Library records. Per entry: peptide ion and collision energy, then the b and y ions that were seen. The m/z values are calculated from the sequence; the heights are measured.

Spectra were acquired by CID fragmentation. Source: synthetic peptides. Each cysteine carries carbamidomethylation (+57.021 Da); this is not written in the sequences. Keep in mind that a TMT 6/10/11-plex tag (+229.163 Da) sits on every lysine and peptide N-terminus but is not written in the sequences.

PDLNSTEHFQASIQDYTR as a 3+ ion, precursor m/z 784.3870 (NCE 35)
276.167   3.0% (y2)
439.230   27.0% (y3)
442.250   24.0% (b2)
541.267   1.0% (y9++)
554.257   24.0% (y4)
555.334   9.0% (b3)
562.283   100.0% (b8++)
614.801   2.0% (y10++)
635.817   53.0% (b9++)
669.377   11.0% (b4)
682.315   27.0% (y5)
683.331   43.0% (y11++)
699.846   88.0% (b10++)
735.365   53.0% (b11++)
747.852   3.0% (y12++)
756.409   20.0% (b5)
795.400   17.0% (y6)
798.376   2.0% (y13++)
835.423   4.0% (b13++)
841.892   5.0% (y14++)
857.457   12.0% (b6)
882.432   58.0% (y7)
898.914   2.0% (y15++)
899.452   7.0% (b14++)
953.469   72.0% (y8)
955.456   31.0% (y16++)
956.966   32.0% (b15++)
986.499   89.0% (b7)
1012.969   2.0% (y17++)
1038.497   5.0% (b16++)
1081.527   65.0% (y9)
1089.021   6.0% (b17++)
1123.558   13.0% (b8)
1228.596   40.0% (y10)
1270.627   3.0% (b9)
1365.655   5.0% (y11)

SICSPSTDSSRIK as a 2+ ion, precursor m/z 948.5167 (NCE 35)
317.202   8.0% (b1)
376.276   9.0% (y1)
430.286   10.0% (b2)
489.360   4.0% (y2)
561.819   7.0% (y8++)
590.317   18.0% (b3)
610.346   2.0% (y9++)
645.461   2.0% (y3)
653.862   4.0% (y10++)
677.349   22.0% (b4)
704.340   16.0% (b11++)
732.493   5.0% (y4)
733.877   10.0% (y11++)
760.882   9.0% (b12++)
774.402   3.0% (b5)
790.419   13.0% (y12++)
819.525   100.0% (y5)
861.434   13.0% (b6)
962.481   3.0% (b7)
1035.600   3.0% (y7)
1077.508   74.0% (b8)
1122.632   3.0% (y8)
1164.540   4.0% (b9)
1219.684   37.0% (y9)
1306.716   19.0% (y10)
1407.674   5.0% (b11)
1466.747   21.0% (y11)
1520.758   6.0% (b12)
1579.831   10.0% (y12)

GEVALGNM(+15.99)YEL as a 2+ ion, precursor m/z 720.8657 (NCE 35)
416.234   6.2% (b2)
424.208   6.2% (y3)
515.303   37.5% (b3)
571.243   9.4% (y4)
586.340   65.6% (b4)
685.286   9.4% (y5)
699.424   100.0% (b5)
742.308   56.2% (y6)
756.445   12.5% (b6)
855.392   40.6% (y7)
870.488   15.6% (b7)
926.429   25.0% (y8)
1017.524   28.1% (b8)
1025.497   3.1% (y9)
1180.587   21.9% (b9)

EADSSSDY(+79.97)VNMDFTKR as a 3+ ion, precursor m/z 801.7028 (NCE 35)
266.692   2.0% (y2++)
317.216   4.0% (y3++)
359.213   20.0% (b1)
390.750   95.0% (y4++)
430.250   12.0% (b2)
448.264   14.0% (y5++)
513.784   7.0% (y6++)
532.377   9.0% (y2)
545.277   89.0% (b3)
570.805   7.0% (y7++)
620.339   9.0% (y8++)
632.309   12.0% (b4)
633.424   9.0% (y3)
719.341   11.0% (b5)
741.854   39.0% (y9++)
780.493   40.0% (y4)
806.373   5.0% (b6)
842.884   8.0% (y11++)
886.400   7.0% (y12++)
895.520   15.0% (y5)
921.400   79.0% (b7)
929.916   100.0% (y13++)
987.429   11.0% (y14++)
1022.948   17.0% (y15++)
1026.560   5.0% (y6)
1114.995   18.0% (b15++)
1140.603   6.0% (y7)
1164.430   9.0% (b8)
1239.672   2.0% (y8)
1263.498   6.0% (b9)
1377.541   3.0% (b10)
1508.581   2.0% (b11)
1623.608   14.0% (b12)

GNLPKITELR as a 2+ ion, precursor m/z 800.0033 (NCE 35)
287.192   7.0% (b1)
288.203   52.0% (y2)
401.235   50.0% (b2)
417.246   4.0% (y3)
484.818   11.0% (b5++)
514.319   37.0% (b3)
518.293   9.0% (y4)
541.360   13.0% (b6++)
543.348   23.0% (y7++)
591.884   18.0% (b7++)
599.890   15.0% (y8++)
611.371   1.0% (b4)
631.377   14.0% (y5)
656.405   86.0% (b8++)
656.911   15.0% (y9++)
712.948   78.0% (b9++)
968.629   16.0% (b5)
988.635   4.0% (y6)
1081.713   18.0% (b6)
1085.688   100.0% (y7)
1182.761   10.0% (b7)
1198.772   17.0% (y8)
1311.804   97.0% (b8)
1312.815   51.0% (y9)
1424.888   40.0% (b9)

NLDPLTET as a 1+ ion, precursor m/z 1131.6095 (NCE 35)
344.213   4.0% (b1)
457.297   7.0% (b2)
560.293   2.0% (y5)
572.324   100.0% (b3)
669.377   2.0% (b4)
782.461   11.0% (b5)
883.509   8.0% (b6)
1012.551   37.0% (b7)

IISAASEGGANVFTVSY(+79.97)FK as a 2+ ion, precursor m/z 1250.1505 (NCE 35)
376.276   6.0% (y1)
456.338   6.0% (b2)
523.344   4.0% (y2)
543.370   5.0% (b3)
614.407   6.0% (b4)
685.445   14.0% (b5)
766.374   4.0% (y3)
771.384   1.0% (y11++)
772.477   9.0% (b6)
853.406   28.0% (y4)
901.519   17.0% (b7)
952.474   10.0% (y5)
958.541   7.0% (b8)
978.969   3.0% (y16++)
1015.562   6.0% (b9)
1022.485   2.0% (y17++)
1053.522   16.0% (y6)
1079.027   3.0% (y18++)
1086.599   14.0% (b10)
1200.642   100.0% (b11)
1299.711   28.0% (b12)
1413.702   9.0% (y9)
1446.779   13.0% (b13)
1484.739   4.0% (y10)
1541.760   5.0% (y11)
1547.827   7.0% (b14)
1598.782   16.0% (y12)
1646.895   6.0% (b15)
1727.824   2.0% (y13)
1733.927   5.0% (b16)
1814.856   8.0% (y14)
1885.893   4.0% (y15)
1956.931   3.0% (y16)

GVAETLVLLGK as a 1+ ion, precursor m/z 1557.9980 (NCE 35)
433.297   1.0% (y2)
457.297   3.0% (b3)
546.381   8.0% (y3)
586.340   12.0% (b4)
659.465   17.0% (y4)
687.387   22.0% (b5)
758.534   8.0% (y5)
800.472   51.0% (b6)
871.618   10.0% (y6)
899.540   88.0% (b7)
972.665   10.0% (y7)
1012.624   100.0% (b8)
1101.708   5.0% (y8)
1125.708   56.0% (b9)
1172.745   9.0% (y9)
1182.729   16.0% (b10)
1271.814   3.0% (y10)

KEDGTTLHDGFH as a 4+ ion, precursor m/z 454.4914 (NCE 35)
156.077   15.0% (y1)
294.218   2.0% (b1++)
303.145   2.0% (y2)
306.630   46.0% (y5++)
309.815   2.0% (y8+++)
358.739   7.0% (b2++)
360.167   13.0% (y3)
363.172   5.0% (y6++)
367.165   2.0% (y10+++)
410.179   4.0% (y11+++)
413.696   4.0% (y7++)
416.252   37.0% (b3++)
444.763   7.0% (b4++)
475.194   28.0% (y4)
485.933   51.0% (b9+++)
492.730   9.0% (y9++)
495.287   20.0% (b5++)
504.940   59.0% (b10+++)
545.811   63.0% (b6++)
550.244   3.0% (y10++)
553.963   18.0% (b11+++)
587.428   3.0% (b1)
602.353   100.0% (b7++)
612.253   27.0% (y5)
614.765   3.0% (y11++)
670.882   1.0% (b8++)
725.337   2.0% (y6)